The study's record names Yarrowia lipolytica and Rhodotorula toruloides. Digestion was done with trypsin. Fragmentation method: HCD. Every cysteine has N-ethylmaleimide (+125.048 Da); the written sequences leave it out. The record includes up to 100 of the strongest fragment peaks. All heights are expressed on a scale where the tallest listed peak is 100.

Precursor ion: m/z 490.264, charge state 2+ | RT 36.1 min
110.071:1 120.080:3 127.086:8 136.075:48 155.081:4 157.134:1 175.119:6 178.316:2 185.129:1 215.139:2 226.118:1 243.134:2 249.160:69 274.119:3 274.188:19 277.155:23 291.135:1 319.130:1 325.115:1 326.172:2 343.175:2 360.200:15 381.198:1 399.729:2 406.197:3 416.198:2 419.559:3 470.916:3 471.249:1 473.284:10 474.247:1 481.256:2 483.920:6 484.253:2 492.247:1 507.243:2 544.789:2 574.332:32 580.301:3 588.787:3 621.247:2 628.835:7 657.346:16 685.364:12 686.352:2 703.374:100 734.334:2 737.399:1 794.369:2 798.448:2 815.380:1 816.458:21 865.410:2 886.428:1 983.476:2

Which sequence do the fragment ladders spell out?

At charge 2+, a precursor m/z of 490.264 gives a neutral mass of 978.513 Da.

The y ladder begins at 19.018 (water plus a proton) and is read from the C-terminus:
y1 175.119: +156.101 = R
y3 360.200: +185.081 = a mass that would fit A + N, or G + Q
y4 473.284: +113.084 = L/I
y5 574.332: +101.048 = T
y6 703.374: +129.042 = E
y7 816.458: +113.084 = L/I
From the last y ion to the whole peptide (MH+): 163.06 = Y

b ions: N-terminus first, starting mass one proton (1.007):
b2 277.155: +276.148 = a mass that would fit L/I + Y
b3 406.197: +129.042 = E
b4 507.243: +101.046 = T

From these steps alone: YLETL<185.081>R. L is written for L/I.

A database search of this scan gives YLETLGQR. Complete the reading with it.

GQ accounts for the 185.081 gap (calc. 185.080).
Peptide mass: 978.513 Da (calculated).

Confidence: confident, 99%
Explained peaks:
175.119: y_1
360.200: y_3
473.284: y_4
574.332: y_5
703.374: y_6
816.458: y_7
277.155: b_2
406.197: b_3
507.243: b_4
343.175: y_3-NH3
685.364: y_6-H2O
686.352: y_6-NH3
798.448: y_7-H2O
399.729: y_7-H2O(2+)
249.160: a_2
481.256: prec-H2O(2+)
215.139: int(TL)
243.134: int(LE)
136.075: imm(Y)